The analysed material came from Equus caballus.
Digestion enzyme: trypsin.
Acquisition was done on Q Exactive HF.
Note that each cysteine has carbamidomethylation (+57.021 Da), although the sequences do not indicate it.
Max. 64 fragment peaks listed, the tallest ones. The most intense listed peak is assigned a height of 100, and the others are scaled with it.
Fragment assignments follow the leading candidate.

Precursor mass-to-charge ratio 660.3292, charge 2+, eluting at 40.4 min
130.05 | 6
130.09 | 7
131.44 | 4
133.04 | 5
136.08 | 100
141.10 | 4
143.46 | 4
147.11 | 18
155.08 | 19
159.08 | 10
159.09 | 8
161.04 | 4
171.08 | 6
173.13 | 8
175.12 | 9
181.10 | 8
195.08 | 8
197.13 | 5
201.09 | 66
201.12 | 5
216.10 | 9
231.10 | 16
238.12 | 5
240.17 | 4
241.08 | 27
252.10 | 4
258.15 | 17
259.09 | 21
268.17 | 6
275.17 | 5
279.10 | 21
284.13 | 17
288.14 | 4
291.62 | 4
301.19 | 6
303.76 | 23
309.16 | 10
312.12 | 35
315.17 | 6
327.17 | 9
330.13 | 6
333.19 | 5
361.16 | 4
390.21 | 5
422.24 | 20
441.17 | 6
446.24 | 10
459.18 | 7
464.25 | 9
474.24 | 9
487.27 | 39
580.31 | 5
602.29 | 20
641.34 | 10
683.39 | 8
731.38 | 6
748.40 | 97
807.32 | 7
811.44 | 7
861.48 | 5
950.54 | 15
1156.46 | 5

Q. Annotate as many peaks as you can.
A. 130.09 is y1-NH3 | 147.11 is y1 | 231.10 is a2 | 241.08 is b2-H2O | 258.15 is y2-NH3 | 259.09 is b2 | 275.17 is y2 | 312.12 is b3-H2O | 327.17 is internal-PASA | 330.13 is b3 | 422.24 is y3 | 441.17 is b4-H2O | 459.18 is b4 | 474.24 is internal-PASAF | 580.31 is y5 | 602.29 is internal-PASAFQ | 748.40 is y7 | 861.48 is y8

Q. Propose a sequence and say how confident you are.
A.
1. EEAEIPASAFQK (0.99)

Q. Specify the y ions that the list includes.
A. y1, y2, y3, y5, y7 and y8.

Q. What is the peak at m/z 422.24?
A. The signal at m/z 422.24 corresponds to y3, namely the last 3 residues (FQK), charge 1+.

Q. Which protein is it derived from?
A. Caveolae associated protein 3 (CAVIN3, F7DT73), residues 122 to 133.